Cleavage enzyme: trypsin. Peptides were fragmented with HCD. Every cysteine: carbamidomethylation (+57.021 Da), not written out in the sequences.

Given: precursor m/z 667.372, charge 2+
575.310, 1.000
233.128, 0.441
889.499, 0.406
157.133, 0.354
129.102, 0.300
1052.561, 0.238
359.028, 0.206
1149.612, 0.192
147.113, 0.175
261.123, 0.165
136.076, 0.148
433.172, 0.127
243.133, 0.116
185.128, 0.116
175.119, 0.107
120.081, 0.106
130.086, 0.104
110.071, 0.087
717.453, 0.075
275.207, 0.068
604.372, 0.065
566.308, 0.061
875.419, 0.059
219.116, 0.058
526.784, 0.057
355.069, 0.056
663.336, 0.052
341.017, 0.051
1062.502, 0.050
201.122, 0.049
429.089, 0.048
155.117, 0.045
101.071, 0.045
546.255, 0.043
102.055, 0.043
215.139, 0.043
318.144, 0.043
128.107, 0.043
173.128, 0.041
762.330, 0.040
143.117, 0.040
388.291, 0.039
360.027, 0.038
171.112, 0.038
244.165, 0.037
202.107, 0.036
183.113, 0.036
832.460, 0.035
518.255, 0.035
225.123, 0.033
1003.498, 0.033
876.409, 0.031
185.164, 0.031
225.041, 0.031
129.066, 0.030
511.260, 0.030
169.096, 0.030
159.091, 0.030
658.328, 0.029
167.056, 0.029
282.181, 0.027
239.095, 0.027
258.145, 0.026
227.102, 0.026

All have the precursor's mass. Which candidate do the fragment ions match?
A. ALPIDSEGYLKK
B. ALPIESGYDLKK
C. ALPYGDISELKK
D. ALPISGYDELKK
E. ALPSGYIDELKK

C. For the b and y ions, the match counts are 9 for A, 9 for B, 11 for C, 9 for D and 9 for E.

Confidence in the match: 99%
Peak labels:
Imm-E 102.055
y1-H2O+ 129.102
y1-NH3+ 130.086
Imm-Y 136.076
y1+ 147.113
a2+ 157.133
int IS-CO 173.128
int IS-H2O 183.113
b2+ 185.128
int IS 201.122
int EL-CO 215.139
int EL-H2O 225.123
int PY-CO 233.128
int EL 243.133
int PY 261.123
y2+ 275.207
b3+ 282.181
int PYG 318.144
y3+ 388.291
int PYGD 433.172
y9++ 526.784
int PYGDI 546.255
y10-H2O++ 566.308
y10++ 575.310
y6+ 717.453
y8+ 889.499
y9+ 1052.561
y10+ 1149.612